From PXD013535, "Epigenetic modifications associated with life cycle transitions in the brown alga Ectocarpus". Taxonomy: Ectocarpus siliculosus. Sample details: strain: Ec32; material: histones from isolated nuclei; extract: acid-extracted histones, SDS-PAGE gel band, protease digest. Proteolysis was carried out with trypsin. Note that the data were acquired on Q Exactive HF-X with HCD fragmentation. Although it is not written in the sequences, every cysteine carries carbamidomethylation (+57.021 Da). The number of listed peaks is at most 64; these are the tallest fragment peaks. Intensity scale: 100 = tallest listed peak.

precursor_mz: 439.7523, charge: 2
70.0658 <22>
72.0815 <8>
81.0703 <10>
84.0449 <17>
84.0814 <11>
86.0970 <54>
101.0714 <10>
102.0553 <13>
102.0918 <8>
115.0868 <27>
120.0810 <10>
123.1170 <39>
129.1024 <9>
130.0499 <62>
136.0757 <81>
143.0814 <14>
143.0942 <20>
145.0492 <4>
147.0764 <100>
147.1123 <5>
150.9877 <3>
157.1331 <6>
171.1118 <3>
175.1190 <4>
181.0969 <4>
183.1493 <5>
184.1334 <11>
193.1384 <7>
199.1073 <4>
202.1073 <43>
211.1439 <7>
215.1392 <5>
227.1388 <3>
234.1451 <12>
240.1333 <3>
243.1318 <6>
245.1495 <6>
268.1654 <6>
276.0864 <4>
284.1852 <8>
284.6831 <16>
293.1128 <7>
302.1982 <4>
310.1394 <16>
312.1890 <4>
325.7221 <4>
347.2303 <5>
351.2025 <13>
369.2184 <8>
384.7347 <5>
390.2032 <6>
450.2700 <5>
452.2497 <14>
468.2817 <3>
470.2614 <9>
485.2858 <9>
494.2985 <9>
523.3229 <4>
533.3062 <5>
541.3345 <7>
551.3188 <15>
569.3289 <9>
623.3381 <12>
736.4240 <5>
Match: AAIEFLSK
Assignment confidence: very high, 99%
PTMs: none | Chemical formula: C41H67N9O12 | Monoisotopic mass: 877.4909 Da | Share of listed intensity explained: 23% | Bonds covered: 6 of 7 | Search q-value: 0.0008
Interpreted peaks: L/I immonium (86.10); a2 (115.09); E-H2O immonium (84.04); b2 (143.08); E immonium (102.06); y2 (234.15); y5 (623.34); K-NH3 immonium (84.08); F immonium (120.08); y1-H2O (129.10); y4 (494.30); y1 (147.11); y6 (736.42); y3 (347.23)